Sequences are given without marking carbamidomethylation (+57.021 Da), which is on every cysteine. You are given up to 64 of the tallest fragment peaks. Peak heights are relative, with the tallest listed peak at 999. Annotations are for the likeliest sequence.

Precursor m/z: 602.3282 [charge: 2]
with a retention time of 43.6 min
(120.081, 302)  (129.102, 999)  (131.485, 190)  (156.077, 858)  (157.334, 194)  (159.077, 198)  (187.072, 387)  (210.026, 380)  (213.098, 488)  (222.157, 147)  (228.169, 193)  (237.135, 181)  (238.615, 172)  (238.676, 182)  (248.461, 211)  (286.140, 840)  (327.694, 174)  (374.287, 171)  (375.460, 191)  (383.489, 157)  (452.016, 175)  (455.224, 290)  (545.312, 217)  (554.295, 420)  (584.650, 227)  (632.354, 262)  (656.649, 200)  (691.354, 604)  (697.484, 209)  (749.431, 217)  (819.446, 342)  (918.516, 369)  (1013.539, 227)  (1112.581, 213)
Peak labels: 156.08 [y1 +H] | 213.10 [y2 +G] | 455.22 [y4 +LE] | 554.30 [y5 +V] | 691.35 [y6 +H] | 819.45 [y7 +K] | 918.52 [y8 +V] | 187.07 [b2 +DA] | 286.14 [b3 +V] | 749.43 [b7] | 632.35 [b6-H2O] | 159.08 [a2] | 228.17 [int(VK)] | 237.14 [int(HV)]
Call: DAVVKHVLEGH
Assignment confidence: near certain
Modified residues: none; Precursor mass error: +0.9 ppm; Backbone bonds with an ion: 8 of 10; From protein: Coatomer subunit alpha (LOC113495443, A0A7E5VNQ1); Protein positions: 201-211; Organism: Trichoplusia ni; Precursor neutral mass: 1202.642 Da

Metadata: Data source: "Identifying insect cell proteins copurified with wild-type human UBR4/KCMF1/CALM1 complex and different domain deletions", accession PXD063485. Species sampled: Trichoplusia ni. Digestion enzyme: Asp-N. Run on Orbitrap Exploris 480, fragmented with HCD.